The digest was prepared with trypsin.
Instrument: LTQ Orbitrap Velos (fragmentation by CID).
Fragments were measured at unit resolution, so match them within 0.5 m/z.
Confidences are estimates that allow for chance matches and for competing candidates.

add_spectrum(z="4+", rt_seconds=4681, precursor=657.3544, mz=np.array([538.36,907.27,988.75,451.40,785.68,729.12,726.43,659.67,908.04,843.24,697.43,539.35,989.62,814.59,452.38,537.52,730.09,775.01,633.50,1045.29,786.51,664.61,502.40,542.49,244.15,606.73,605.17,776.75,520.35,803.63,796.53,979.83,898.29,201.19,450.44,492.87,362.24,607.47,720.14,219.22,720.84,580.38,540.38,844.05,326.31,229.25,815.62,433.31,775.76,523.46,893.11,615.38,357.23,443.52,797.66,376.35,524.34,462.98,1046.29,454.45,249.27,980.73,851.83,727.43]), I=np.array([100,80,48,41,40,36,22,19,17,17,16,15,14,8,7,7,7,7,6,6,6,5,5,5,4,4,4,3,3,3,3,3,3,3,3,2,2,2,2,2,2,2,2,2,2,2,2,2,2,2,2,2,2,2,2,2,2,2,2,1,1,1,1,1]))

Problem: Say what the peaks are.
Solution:
451.40 → y1 +K(+304.21)
538.36 → y2 +S
814.59 → y4 +YL
659.67 → y14^3+
580.38 → b3 +(+304.21)-AFG
492.87 → b7^2+
542.49 → b8^2+ +V
664.61 → b10^2+ +ED
729.12 → b11^2+ +E
785.68 → b12^2+ +I
843.24 → b13^2+ +D
907.27 → b14^2+ +Q
1045.29 → b16^2+ +YL
796.53 → y4-H2O
988.75 → y14^2+ or b15^2+
452.38 → y1 13C
539.35 → y2 13C
797.66 → y4-H2O 13C
815.62 → y4 13C

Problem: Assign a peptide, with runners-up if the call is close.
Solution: (+304.21)-AFGAPHVVEDEIDQYLSK(+304.21) [very high]

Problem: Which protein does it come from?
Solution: Nuclear protein localization protein 4 homolog (Nploc4, Q9ES54, Rattus norvegicus), residues 99 to 116.

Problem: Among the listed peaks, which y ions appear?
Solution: y1, y2, y4 and y14.